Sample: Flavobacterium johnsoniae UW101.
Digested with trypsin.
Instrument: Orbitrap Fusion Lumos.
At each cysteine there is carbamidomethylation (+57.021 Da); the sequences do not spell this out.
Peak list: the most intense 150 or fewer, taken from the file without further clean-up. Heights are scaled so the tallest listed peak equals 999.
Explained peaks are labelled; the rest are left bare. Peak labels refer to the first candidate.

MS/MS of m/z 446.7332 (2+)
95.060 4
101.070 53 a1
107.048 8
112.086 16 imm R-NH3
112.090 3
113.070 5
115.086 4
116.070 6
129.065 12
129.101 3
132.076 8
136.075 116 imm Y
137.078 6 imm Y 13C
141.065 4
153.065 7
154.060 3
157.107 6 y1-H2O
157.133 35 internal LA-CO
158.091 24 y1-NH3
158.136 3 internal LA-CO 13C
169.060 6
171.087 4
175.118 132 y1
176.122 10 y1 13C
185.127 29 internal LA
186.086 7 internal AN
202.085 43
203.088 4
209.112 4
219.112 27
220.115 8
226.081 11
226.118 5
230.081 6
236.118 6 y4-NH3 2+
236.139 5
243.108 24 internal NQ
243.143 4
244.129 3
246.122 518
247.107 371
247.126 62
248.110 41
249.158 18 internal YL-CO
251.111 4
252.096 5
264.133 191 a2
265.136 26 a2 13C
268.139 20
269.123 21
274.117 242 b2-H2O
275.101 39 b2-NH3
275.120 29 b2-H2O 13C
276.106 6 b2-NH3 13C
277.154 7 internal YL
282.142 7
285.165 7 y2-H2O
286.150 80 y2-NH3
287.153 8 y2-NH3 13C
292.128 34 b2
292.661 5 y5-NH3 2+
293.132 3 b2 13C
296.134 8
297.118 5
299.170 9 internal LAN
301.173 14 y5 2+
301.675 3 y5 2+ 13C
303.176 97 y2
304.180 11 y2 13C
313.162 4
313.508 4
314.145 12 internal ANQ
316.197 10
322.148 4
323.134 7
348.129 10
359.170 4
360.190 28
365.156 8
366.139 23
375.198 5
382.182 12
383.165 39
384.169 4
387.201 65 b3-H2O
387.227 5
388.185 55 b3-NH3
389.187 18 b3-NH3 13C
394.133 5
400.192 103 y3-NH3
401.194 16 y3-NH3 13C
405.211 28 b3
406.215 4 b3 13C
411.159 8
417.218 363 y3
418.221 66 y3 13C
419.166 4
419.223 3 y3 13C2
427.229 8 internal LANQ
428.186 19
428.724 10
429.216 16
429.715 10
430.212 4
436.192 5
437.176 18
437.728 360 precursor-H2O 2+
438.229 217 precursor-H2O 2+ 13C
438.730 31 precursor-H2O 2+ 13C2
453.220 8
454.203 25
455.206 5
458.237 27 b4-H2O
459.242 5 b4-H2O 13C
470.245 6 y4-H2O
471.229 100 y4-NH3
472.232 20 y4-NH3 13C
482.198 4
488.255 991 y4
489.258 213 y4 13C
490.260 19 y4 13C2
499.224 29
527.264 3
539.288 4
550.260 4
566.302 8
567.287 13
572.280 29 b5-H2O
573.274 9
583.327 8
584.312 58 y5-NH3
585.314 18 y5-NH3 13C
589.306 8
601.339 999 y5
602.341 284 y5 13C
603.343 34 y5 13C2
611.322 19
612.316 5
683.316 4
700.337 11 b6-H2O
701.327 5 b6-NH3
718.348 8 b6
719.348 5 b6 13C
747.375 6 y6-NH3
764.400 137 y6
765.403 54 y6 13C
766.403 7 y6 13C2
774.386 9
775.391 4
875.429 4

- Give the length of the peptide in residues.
  It has 7 residues.

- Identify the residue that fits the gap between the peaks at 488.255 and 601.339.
  The gap comes to 113.084. The residue that fits is leucine or isoleucine (L/I), residue mass 113.084.

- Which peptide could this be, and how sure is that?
  * QYLANQR | 99%

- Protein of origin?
  Large ribosomal subunit protein uL4 (rplD, A5FMY0), residues 39 to 45.

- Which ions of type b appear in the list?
  b2, b3 and b6.

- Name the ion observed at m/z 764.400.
  You are looking at y6 at m/z 764.400, which corresponds to the last 6 residues (YLANQR), charge 1+.

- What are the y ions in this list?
  y1, y2, y3, y4, y5 and y6.